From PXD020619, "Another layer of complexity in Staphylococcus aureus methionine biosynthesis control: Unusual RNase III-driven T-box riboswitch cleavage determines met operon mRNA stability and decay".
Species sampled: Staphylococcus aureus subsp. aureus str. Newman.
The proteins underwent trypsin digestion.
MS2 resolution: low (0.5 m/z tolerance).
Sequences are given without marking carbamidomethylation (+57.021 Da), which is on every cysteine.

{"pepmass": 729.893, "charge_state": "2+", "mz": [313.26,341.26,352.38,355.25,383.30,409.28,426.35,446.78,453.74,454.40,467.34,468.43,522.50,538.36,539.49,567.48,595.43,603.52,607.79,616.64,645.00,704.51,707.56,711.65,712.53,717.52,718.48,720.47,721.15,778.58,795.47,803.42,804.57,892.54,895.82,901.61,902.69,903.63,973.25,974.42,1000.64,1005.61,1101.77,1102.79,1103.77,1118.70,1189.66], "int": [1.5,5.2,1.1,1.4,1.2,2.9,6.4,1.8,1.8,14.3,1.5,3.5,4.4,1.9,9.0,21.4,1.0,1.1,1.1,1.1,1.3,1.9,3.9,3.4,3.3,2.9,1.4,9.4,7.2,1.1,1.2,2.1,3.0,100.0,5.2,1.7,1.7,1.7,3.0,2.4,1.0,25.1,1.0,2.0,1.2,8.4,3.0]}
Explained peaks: y7 at 892.54, y8 +I at 1005.61, y9 +I at 1118.70, y10 +A at 1189.66, b4 at 341.26, b5 +I at 454.40, b6 +I at 567.48, a5 at 426.35, a6 at 539.49, prec-H2O++ at 720.47
Interpretation: LGVAIIPCSEMLR (0.99)
Elemental formula: C63H111N17O18S2; Monoisotopic mass: 1457.7734 Da; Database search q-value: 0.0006; From protein: Putative long chain fatty acid-CoA ligase VraA (NWMN_2506, A0A0H3KAL4); Residues: 96-108; Measured neutral mass: 1457.771 Da; Residues the ladder does not order: L1-V3, P7-R13